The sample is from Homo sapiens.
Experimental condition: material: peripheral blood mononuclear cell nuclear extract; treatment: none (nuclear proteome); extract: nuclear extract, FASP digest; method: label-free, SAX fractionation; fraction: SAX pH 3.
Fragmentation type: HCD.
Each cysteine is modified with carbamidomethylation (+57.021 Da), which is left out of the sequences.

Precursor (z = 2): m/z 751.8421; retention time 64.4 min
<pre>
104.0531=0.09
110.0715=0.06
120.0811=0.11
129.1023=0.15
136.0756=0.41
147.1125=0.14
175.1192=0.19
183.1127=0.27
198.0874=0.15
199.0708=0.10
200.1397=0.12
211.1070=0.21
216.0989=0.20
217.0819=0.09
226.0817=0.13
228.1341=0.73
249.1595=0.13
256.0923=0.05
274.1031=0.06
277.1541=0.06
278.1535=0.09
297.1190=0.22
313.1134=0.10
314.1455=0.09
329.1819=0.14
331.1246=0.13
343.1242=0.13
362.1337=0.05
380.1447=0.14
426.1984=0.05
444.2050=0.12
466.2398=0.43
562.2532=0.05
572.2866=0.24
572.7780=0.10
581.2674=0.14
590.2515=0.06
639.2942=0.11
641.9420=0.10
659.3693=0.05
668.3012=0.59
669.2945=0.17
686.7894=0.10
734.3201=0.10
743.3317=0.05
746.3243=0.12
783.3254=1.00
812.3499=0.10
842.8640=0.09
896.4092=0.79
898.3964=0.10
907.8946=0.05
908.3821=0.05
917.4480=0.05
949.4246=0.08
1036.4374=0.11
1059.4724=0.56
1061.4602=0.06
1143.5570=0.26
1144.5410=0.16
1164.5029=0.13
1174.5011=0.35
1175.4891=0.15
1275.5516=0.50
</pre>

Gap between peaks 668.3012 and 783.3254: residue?
The residue mass of aspartate (D) is 115.0269, which matches the gap of 115.0242.

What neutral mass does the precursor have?
Taking the proton mass 1.00728 off the m/z and then multiplying by 2 gives 1501.670 Da.

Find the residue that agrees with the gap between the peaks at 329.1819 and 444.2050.
Taking the difference yields 115.0231, in agreement with aspartate (D), residue mass 115.0269.

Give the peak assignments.
Y immonium at 136.0756; y1 at 175.1192; internal NT-H2O at 198.0874; internal TD-H2O at 199.0708; a2 at 200.1397; b2-NH3 at 211.1070; internal NT at 216.0989; internal TD at 217.0819; b2 at 228.1341; internal YL-CO at 249.1595; internal YL at 277.1541; internal NTD-H2O at 313.1134; b3 at 329.1819; internal NTD at 331.1246; internal TDY-H2O at 362.1337; internal TDY at 380.1447; b4-H2O at 426.1984; b4 at 444.2050; y3 at 466.2398; y4 at 581.2674; y5 at 668.3012; y11-NH3++ at 686.7894; parent-NH3++ at 743.3317; y6 at 783.3254; y7 at 896.4092; y8 at 1059.4724; y9 at 1174.5011; y10 at 1275.5516

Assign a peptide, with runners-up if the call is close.
LNTDYLDSDYQR
P(correct): 0.99
Next best: none

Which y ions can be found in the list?
y1, y3, y4, y5, y6, y7, y8, y9 and y10.

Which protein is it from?
Endonuclease domain-containing 1 protein (ENDOD1, O94919), residues 130 to 141.

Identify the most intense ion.
m/z 783.3254 = y6; the last 6 residues (DSDYQR), charge 1+.

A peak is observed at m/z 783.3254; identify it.
Assignment for m/z 783.3254: y6, i.e. the last 6 residues (DSDYQR), charge 1+.